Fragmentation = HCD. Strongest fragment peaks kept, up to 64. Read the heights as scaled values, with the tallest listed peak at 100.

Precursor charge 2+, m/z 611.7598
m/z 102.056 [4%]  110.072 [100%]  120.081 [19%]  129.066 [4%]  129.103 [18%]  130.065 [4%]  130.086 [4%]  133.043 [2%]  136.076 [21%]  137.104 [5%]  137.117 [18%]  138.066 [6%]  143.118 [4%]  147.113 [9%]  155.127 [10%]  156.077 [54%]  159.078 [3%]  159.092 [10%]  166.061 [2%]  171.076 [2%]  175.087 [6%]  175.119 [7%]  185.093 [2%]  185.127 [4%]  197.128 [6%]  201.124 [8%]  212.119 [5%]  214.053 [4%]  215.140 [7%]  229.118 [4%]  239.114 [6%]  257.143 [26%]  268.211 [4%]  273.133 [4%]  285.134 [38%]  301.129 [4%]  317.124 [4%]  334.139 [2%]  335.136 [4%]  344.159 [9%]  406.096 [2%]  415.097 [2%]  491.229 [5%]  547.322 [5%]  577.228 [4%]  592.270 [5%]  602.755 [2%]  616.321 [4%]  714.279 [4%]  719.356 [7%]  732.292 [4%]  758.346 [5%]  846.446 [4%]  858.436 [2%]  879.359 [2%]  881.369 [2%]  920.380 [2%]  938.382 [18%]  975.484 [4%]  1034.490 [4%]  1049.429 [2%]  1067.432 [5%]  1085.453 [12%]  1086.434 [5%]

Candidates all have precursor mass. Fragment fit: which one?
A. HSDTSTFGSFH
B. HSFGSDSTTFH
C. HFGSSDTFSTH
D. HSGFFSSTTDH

HFGSSDTFSTH, choice C. Matched b and y ion counts: 4 for A, 5 for B, 11 for C and 3 for D.

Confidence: 99%
Annotation: 156.08 = y1 +H, 344.16 = y3 +ST, 491.23 = y4 +F, 592.27 = y5 +T, 881.37 = y8 +SSD, 938.38 = y9 +G, 1085.45 = y10 +F, 285.13 = b2 +HF, 732.29 = b7, 879.36 = b8 +F, 1067.43 = b10 +ST, 138.07 = y1-H2O, 239.11 = y2-H2O, 920.38 = y9-H2O, 714.28 = b7-H2O, 1049.43 = b10-H2O, 257.14 = a2, 602.76 = precursor-H2O++, 110.07 = imm(H), 120.08 = imm(F)